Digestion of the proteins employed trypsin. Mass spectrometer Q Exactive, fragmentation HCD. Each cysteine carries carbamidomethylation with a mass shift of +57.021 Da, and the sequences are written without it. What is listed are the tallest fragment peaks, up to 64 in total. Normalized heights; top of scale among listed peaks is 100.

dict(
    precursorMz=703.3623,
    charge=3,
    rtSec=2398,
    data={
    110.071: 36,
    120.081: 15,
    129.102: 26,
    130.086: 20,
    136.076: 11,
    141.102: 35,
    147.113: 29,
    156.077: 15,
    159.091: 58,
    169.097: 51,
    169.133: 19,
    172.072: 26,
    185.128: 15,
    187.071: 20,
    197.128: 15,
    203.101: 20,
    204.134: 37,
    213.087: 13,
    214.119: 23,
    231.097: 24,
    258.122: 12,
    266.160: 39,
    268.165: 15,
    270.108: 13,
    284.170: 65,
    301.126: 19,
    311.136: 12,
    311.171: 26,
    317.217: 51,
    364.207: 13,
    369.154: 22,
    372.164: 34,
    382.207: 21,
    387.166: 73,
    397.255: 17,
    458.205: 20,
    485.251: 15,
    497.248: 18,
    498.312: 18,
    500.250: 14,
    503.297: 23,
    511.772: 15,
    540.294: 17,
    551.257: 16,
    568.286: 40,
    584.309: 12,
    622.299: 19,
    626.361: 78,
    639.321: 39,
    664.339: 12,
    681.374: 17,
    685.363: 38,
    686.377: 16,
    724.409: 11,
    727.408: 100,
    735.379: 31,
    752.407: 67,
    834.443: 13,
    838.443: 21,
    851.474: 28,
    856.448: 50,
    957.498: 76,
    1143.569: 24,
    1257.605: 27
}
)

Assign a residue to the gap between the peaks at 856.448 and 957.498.
It works out to 101.050, which fits threonine (T) (residue mass 101.048).

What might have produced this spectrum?
1. APVNWALVNGETETGATLHK, probability 98%

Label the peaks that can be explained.
110.071 → immonium H
129.102 → y1-H2O+
130.086 → y1-NH3+
141.102 → a2+
147.113 → y1+
159.091 → immonium W
169.097 → b2+
169.133 → internal PV-CO
172.072 → internal NG
185.128 → internal AL
187.071 → internal GE
197.128 → internal PV
203.101 → internal ET-CO
213.087 → internal ET-H2O
214.119 → internal VN
231.097 → internal ET
258.122 → internal WA
266.160 → y2-H2O+
268.165 → b3+
284.170 → y2+
311.171 → internal PVN
364.207 → y7++
372.164 → internal NWA
382.207 → b4+
397.255 → y3+
485.251 → internal NWAL
497.248 → internal PVNW
540.294 → a5+
551.257 → b5-NH3+
568.286 → b5+
622.299 → b6-NH3+
626.361 → y6+
639.321 → b6+
681.374 → internal PVNWAL
724.409 → a7+
727.408 → y7+
735.379 → y14++
752.407 → b7+
834.443 → b8-NH3+
838.443 → y8-H2O+
851.474 → b8+
856.448 → y8+
957.498 → y9+
1143.569 → y11+
1257.605 → y12+

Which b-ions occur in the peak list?
b2, b3, b4, b5, b6, b7 and b8.